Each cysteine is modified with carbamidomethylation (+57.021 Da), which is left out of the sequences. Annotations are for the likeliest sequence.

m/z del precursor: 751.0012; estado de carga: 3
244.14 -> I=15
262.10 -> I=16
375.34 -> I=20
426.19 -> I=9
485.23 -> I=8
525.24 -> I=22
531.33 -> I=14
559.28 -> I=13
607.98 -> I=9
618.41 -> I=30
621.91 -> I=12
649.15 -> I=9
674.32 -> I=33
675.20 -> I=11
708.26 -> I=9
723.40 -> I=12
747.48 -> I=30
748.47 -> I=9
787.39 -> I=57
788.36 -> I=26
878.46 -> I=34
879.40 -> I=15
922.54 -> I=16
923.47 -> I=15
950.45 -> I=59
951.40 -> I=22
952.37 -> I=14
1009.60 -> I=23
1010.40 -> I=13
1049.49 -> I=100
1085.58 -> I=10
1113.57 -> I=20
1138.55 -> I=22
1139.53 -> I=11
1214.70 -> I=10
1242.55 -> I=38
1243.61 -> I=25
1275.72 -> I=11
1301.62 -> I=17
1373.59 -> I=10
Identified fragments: b8 950.45, b7 787.39, b10 1242.55, y8 878.46, b6 674.32, y7 747.48, y6 618.41, b7 M+1 788.36, b10 M+1 1243.61, y9 1009.60, b8 M+1 951.40, y10 1138.55, b9 1113.57, y3 375.34, y11 1301.62, y2 262.10, y8 M+1 879.40, y2-H2O 244.14, y5 531.33, b5 559.28, b10++ 621.91, b6 M+1 675.20, y10 M+1 1139.53, b11 1373.59, y7 M+1 748.47, b4-H2O 426.19
First choice: TREGN(deam)DLYYEMMESGVIDK (0.95)
Modified residues: deamidation on N5
Chemical formula: C95H147N23O36S2
Theoretical neutral mass: 2249.9821 Da
Precursor error: -0.1 ppm
Matched intensity: 70%
Bonds covered: 12 of 18
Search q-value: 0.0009

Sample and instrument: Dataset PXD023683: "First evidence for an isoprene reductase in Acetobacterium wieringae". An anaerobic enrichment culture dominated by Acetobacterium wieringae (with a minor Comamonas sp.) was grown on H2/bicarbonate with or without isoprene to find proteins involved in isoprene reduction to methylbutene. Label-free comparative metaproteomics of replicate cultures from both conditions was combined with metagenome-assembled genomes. Conditions of this sample: organism: enrichment culture (Acetobacterium wieringae and Comamonas sp.); material: cells; medium: H2/bicarbonate minimal medium; treatment: isoprene; time: 10 days. Cleavage enzyme: trypsin. Fragmentation: HCD; instrument: Orbitrap Fusion Lumos. Fragment masses are of low resolution, good to about 0.5 m/z.